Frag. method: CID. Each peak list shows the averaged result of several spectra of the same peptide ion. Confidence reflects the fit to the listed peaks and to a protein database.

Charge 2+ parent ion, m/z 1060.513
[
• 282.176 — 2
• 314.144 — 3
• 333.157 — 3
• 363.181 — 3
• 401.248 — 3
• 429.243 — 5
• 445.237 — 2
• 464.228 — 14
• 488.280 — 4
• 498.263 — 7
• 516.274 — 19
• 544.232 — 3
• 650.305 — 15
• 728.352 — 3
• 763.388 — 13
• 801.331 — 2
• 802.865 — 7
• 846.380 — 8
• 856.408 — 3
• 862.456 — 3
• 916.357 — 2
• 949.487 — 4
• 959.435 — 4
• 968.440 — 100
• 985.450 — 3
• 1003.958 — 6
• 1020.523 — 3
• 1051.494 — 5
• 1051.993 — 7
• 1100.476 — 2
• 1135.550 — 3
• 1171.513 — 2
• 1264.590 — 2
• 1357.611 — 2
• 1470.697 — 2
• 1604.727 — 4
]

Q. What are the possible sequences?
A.
#1 LAPFSPDQEDASVLWTESK 0.99

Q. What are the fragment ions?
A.
363.181	y3
464.228	y4
650.305	y5
763.388	y6
862.456	y7
949.487	y8
1020.523	y9
1135.550	y10
1264.590	y11
1604.727	y14
802.865	y14²⁺
846.380	y15²⁺
968.440	y17²⁺
1003.958	y18²⁺
282.176	b3
429.243	b4
516.274	b5
728.352	b7
856.408	b8
985.450	b9
1100.476	b10
1171.513	b11
1357.611	b13
1470.697	b14
959.435	y17-H2O²⁺
498.263	b5-H2O
401.248	a4
488.280	a5
1051.494	prec-H2O²⁺
1051.993	prec-NH3²⁺
544.232	internal PFSPD

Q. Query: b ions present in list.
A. b3, b4, b5, b7, b8, b9, b10, b11, b13 and b14.

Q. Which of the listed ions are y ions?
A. y3, y4, y5, y6, y7, y8, y9, y10, y11, y14, y15, y17 and y18.

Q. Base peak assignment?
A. m/z 968.440 is assigned as y17²⁺, that is, the last 17 residues (PFSPDQEDASVLWTESK), charge 2+.